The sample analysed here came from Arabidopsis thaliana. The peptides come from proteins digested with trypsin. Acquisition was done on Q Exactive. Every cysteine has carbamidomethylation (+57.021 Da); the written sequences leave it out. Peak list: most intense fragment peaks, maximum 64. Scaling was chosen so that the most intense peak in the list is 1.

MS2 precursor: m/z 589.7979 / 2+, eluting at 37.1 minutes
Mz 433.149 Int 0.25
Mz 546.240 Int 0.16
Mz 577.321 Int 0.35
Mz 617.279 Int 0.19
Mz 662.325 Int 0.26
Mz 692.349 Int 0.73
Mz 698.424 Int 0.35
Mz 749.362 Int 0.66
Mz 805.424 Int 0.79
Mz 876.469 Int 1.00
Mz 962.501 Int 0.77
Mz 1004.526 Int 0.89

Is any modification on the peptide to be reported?
None to report.

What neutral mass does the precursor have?
Multiplying (m/z − 1.00728) by 2 gives a neutral mass of 1177.581 Da.

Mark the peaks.
int IDMW = 546.240; y_4 = 577.321; y_5 = 692.349; y_6 = 805.424; y_7 = 876.469; y_9 = 1004.526

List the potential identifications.
SSGAAIDMWIK (secure)